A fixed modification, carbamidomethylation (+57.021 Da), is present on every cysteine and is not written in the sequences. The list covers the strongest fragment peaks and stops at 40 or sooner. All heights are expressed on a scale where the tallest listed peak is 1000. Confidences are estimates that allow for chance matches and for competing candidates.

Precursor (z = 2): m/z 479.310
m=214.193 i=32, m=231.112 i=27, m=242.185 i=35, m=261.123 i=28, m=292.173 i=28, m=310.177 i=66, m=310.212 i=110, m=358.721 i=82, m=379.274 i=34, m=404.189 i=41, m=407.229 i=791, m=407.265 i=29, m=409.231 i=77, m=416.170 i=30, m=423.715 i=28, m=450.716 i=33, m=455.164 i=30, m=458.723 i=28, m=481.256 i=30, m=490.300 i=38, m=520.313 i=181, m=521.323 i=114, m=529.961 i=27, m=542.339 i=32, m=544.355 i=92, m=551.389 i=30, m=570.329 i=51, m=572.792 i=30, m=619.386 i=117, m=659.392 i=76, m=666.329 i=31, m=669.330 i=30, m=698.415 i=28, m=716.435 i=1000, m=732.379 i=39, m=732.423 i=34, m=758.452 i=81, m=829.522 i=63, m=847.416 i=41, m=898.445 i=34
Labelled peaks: 716.435 [y6] | 407.229 [y3] | 520.313 [y4] | 619.386 [y5] | 310.212 [internal IPV] | 358.721 [y6^2+] | 310.177 [y2] | 829.522 [y7] | 570.329 [internal PVIPY] | 242.185 [b2] | 214.193 [a2] | 551.389 [b5] | 407.265 [internal PVIP] | 261.123 [internal PY]
Proposed peptides:
1. KIPVIPYK (prob. 0.99)
Elemental formula: C48H80N10O10
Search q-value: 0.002
Residues the ladder does not order: Y7-K8

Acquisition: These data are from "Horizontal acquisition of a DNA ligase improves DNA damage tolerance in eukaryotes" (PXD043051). The analysed material came from Adineta vaga. Experimental condition: material: whole animal soluble protein extract. Digested with trypsin. The mass spectrometer was timsTOF Pro.